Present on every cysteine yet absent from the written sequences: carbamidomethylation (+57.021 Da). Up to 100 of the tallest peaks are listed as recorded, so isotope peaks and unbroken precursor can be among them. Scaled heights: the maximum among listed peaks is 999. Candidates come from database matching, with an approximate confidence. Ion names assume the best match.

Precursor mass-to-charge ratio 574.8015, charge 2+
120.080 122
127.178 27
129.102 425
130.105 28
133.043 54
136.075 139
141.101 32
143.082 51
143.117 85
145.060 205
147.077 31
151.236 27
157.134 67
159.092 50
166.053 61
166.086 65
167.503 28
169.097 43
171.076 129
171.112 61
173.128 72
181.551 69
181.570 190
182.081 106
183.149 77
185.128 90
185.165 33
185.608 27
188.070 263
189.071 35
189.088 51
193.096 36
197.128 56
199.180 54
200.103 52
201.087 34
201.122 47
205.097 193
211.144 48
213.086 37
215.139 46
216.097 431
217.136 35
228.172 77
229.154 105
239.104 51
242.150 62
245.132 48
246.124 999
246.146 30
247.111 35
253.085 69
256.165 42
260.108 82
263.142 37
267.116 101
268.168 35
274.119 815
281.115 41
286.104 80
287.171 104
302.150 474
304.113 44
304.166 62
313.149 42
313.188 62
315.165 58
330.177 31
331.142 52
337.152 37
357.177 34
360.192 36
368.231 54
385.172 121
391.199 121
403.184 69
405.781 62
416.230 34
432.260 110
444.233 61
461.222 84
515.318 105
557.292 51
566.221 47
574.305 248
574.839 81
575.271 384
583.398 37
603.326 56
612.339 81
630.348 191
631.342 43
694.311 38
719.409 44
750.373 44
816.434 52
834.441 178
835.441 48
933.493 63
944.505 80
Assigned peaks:
y1 205.097
y2 304.166
y3 432.260
y6 719.409
y7 834.441
y8 933.493
b2 145.060
b3 216.097
b4 315.165
b10 944.505
y7-H2O 816.434
a4 287.171
imm(W) 159.092
y7 M+1 835.441
Candidate: SGAVDSTVKVW (very strong, 99%)
Modified residues: none; Precursor mass error: +1.0 ppm; Share of listed intensity explained: 17%; Backbone bonds with an ion: 7 of 10; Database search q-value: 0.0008

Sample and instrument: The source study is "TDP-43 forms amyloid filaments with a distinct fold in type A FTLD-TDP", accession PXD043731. The biological material was derived from Homo sapiens. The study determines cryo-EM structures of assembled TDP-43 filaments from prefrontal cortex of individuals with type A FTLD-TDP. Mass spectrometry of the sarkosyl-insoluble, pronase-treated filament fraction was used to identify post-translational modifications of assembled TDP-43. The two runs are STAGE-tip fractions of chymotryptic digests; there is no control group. Protein cleavage by chymotrypsin. Spectra were recorded on Orbitrap Eclipse using HCD fragmentation.